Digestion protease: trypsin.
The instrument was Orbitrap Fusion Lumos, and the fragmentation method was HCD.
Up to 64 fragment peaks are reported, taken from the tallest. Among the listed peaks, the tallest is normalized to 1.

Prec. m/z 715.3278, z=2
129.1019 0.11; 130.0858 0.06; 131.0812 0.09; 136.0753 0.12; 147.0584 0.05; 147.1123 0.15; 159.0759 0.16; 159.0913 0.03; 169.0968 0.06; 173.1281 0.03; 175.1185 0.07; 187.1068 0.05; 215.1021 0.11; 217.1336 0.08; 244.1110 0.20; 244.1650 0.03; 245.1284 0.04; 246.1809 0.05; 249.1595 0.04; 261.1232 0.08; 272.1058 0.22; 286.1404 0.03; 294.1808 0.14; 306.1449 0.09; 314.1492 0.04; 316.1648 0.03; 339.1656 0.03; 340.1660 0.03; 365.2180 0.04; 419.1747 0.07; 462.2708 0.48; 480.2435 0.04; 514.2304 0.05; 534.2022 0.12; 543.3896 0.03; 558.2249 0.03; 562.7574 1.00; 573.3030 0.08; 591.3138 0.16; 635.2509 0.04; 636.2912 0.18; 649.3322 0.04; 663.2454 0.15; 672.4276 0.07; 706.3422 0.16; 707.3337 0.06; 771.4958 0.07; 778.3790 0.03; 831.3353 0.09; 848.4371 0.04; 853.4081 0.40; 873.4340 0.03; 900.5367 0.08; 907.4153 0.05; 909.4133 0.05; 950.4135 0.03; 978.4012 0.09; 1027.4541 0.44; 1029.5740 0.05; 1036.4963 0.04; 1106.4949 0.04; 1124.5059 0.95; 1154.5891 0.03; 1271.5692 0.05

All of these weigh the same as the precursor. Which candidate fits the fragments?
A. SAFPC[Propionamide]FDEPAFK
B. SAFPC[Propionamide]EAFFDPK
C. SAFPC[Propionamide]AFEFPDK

(A)
Matches among the b and y ions: 15 for A, 11 for B and 10 for C.

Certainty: probable
Fragment annotation:
147.1123  y1
294.1808  y2
365.2180  y3
462.2708  y4
591.3138  y5
706.3422  y6
853.4081  y7
1027.4541  y8
514.2304  y8^2+
1124.5059  y9
562.7574  y9^2+
1271.5692  y10
636.2912  y10^2+
159.0759  b2
306.1449  b3
129.1019  y1-18
130.0858  y1-17
573.3030  y5-18
1106.4949  y9-18
131.0812  a2
169.0968  int(PA)
217.1336  int(FP-28)
244.1110  int(PC[Propionamide]-28)
245.1284  int(FP)
272.1058  int(PC[Propionamide])
316.1648  int(AFP)
419.1747  int(FPC[Propionamide])
534.2022  int(PC[Propionamide]FD)
663.2454  int(PC[Propionamide]FDE)